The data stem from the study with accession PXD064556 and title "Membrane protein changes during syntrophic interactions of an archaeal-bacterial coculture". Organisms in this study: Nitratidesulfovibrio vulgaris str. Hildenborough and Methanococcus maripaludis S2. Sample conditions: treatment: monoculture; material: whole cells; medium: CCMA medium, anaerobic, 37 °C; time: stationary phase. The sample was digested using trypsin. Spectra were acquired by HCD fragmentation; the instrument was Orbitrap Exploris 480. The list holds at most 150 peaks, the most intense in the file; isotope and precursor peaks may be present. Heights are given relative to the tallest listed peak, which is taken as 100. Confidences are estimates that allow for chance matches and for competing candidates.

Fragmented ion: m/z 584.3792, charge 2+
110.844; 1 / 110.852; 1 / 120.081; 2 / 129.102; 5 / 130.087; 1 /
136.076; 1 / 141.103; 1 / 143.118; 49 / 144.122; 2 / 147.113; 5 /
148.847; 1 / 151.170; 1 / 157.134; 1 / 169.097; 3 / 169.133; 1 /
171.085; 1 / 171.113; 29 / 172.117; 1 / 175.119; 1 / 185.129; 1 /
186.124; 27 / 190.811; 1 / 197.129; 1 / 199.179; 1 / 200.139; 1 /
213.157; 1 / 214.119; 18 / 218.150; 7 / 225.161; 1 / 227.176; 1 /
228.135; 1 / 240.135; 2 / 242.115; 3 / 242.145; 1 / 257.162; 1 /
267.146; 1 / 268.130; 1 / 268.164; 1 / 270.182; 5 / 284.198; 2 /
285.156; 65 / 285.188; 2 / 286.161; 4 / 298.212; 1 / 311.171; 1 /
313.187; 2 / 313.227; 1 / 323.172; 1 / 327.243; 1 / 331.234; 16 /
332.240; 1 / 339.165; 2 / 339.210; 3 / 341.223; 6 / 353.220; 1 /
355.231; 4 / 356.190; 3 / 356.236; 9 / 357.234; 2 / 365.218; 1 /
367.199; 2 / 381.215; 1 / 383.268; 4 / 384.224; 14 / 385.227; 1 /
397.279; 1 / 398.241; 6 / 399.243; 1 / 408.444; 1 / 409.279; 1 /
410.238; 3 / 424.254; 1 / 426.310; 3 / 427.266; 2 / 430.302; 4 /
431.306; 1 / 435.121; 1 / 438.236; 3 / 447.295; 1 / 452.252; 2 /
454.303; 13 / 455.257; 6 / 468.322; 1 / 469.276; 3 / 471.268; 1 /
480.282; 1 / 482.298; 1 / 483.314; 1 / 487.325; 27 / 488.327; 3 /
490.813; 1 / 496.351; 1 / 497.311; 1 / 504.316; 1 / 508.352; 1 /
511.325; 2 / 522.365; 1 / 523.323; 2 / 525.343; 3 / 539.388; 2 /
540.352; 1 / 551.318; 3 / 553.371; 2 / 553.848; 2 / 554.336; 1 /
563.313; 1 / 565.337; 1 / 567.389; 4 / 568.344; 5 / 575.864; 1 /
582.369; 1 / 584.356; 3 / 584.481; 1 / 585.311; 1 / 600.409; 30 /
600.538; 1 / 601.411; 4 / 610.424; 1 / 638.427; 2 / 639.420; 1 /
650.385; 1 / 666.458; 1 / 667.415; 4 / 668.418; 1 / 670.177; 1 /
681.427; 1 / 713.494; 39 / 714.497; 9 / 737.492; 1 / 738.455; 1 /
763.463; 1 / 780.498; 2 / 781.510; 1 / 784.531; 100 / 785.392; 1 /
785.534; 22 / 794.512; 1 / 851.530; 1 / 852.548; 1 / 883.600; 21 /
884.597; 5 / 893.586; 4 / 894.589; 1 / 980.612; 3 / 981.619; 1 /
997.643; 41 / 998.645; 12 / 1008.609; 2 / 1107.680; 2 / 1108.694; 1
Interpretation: AVNVALIGVLAK, 99%
Modifications: none
Chemical formula: C54H98N14O14
Precursor mass error: +4.4 ppm
From protein: Indolepyruvate oxidoreductase subunit beta 2 (iorB2, Q6LZB5)
Species: Methanococcus maripaludis
Order not shown by the fragments: A1-V2
Marked peaks: 147.113 = y1 | 218.150 = y2 | 331.234 = y3 | 430.302 = y4 | 487.325 = y5 | 600.409 = y6 | 713.494 = y7 | 784.531 = y8 | 883.600 = y9 | 997.643 = y10 | 171.113 = b2 | 285.156 = b3 | 384.224 = b4 | 568.344 = b6 | 681.427 = b7 | 738.455 = b8 | 129.102 = y1-H2O | 130.087 = y1-NH3 | 200.139 = y2-H2O | 313.227 = y3-H2O | 980.612 = y10-NH3 | 490.813 = y10-NH3++ | 540.352 = y11-NH3++ | 267.146 = b3-H2O | 268.130 = b3-NH3 | 367.199 = b4-NH3 | 438.236 = b5-NH3 | 551.318 = b6-NH3 | 143.118 = a2 | 257.162 = a3 | 575.864 = precursor-NH3++ | 157.134 = int(AL-CO) | 185.129 = int(AL) | 186.124 = int(VN-CO) | 199.179 = int(LI-CO) | 214.119 = int(VN) | 227.176 = int(LI) | 270.182 = int(IGV) | 284.198 = int(VAL) | 298.212 = int(ALI) | 313.187 = int(VNV) | 383.268 = int(LIGV) | 397.279 = int(VALI) | 398.241 = int(NVAL) | 144.122 = a2 13C | 172.117 = b2 13C | 286.161 = b3 13C | 332.240 = y3 13C | 385.227 = b4 13C | 399.243 = int(NVAL) 13C | 431.306 = y4 13C | 488.327 = y5 13C | 601.411 = y6 13C | 714.497 = y7 13C | 785.534 = y8 13C | 884.597 = y9 13C | 981.619 = y10-NH3 13C | 998.645 = y10 13C